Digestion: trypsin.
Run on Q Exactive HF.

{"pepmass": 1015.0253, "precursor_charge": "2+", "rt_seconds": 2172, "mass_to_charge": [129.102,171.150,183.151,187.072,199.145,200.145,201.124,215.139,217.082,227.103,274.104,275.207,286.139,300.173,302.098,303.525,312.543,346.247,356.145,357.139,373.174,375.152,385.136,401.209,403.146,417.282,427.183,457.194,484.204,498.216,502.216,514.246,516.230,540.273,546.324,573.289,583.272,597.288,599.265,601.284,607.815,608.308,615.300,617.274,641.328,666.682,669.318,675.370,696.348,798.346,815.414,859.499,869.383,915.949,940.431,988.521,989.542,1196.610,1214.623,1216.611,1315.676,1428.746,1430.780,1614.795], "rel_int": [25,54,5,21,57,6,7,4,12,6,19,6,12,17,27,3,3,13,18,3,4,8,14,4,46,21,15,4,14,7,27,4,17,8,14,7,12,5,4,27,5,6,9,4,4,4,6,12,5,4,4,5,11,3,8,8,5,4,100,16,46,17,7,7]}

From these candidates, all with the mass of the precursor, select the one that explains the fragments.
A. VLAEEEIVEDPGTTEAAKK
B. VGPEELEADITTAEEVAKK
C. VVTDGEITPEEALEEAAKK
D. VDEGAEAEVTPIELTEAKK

Candidate C. Matching b and y ions: 4 for A, 3 for B, 16 for C and 2 for D.

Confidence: 0.99
Ion assignments:
y1-H2O+	129.102
a2+	171.150
int. GE	187.072
b2+	199.145
int. VT	201.124
int. IT	215.139
int. TD	217.082
int. PE	227.103
int. TDG	274.104
y2+	275.207
int. DGE	302.098
y3+	346.247
int. PEE	356.145
int. VTDG	373.174
int. TDGE	403.146
y4+	417.282
int. PEEA	427.183
int. TPEE	457.194
y5+	546.324
a6+	573.289
b6-H2O+	583.272
b6+	601.284
y11++	607.815
y6+	675.370
b7-H2O+	696.348
b8+	815.414
y8+	859.499
y17++	915.949
y9+	988.521
y11-H2O+	1196.610
y11+	1214.623
y12+	1315.676
y13+	1428.746
y15+	1614.795